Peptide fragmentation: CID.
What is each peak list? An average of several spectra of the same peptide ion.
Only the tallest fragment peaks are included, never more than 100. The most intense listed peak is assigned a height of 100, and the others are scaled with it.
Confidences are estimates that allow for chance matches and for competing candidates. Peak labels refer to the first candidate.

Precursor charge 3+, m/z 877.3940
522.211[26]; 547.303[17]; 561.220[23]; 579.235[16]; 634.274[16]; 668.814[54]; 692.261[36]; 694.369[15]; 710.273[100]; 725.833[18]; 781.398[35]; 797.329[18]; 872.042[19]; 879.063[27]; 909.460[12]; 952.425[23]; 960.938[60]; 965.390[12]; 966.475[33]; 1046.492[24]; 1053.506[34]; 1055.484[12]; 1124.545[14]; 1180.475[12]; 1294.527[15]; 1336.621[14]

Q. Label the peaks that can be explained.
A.
547.30 y5+
694.37 y6+
781.40 y7+
909.46 y8+
966.48 y9+
1053.51 y10+
1124.55 y11+
1336.62 y13+
668.81 y13++
725.83 y14++
960.94 y19++
522.21 b5+
579.24 b6+
710.27 b7+
965.39 b10+
1180.48 b12+
1294.53 b13+
952.43 y19-NH3++
561.22 b6-H2O+
692.26 b7-H2O+

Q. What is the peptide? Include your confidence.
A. ETGAYGMPSATNNPDASGQSFSEALK [99%]

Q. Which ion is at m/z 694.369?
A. The peak at m/z 694.369 is the ion y6+, which here means the last 6 residues (FSEALK), charge 1+.